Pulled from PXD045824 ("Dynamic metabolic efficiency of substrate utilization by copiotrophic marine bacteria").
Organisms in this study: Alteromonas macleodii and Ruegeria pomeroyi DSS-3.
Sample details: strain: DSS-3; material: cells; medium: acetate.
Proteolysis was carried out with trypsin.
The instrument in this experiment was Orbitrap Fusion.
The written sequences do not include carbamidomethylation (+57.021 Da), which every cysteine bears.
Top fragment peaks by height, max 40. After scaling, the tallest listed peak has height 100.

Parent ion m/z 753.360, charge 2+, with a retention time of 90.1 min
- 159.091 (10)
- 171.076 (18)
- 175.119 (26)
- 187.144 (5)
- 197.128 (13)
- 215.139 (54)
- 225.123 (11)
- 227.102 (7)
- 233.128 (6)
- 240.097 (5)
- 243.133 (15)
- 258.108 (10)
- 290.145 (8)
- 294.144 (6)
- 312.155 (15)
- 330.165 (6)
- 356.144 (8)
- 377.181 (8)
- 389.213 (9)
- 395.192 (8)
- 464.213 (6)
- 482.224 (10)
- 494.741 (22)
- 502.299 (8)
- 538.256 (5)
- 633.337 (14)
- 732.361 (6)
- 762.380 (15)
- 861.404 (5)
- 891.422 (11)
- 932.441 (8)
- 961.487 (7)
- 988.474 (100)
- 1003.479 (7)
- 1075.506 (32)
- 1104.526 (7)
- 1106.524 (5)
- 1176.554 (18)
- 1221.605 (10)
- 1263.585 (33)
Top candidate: ELSTSPEEMLVDR
Est. probability: 99%
Competing matches: -
Modified residues: none
Share of listed intensity explained: 72%
Cleavages seen: 11 of 12
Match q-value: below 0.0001
Protein's organism: Ruegeria pomeroyi
Measured neutral mass: 1504.705 Da
Order not fixed by the main ion series: E1-L2
What each peak is: 988.474 -> y_8, 215.139 -> a_2, 1263.585 -> y_11, 1075.506 -> y_9, 175.119 -> y_1, 494.741 -> y_8²⁺, 1176.554 -> y_10, 762.380 -> y_6, 312.155 -> b_3-H2O, 243.133 -> b_2, 633.337 -> y_5, 225.123 -> b_2-H2O, 891.422 -> y_7, 389.213 -> y_3, 502.299 -> y_4, 356.144 -> internal PEE, 290.145 -> y_2, 227.102 -> internal PE, 330.165 -> b_3, 538.256 -> y_9²⁺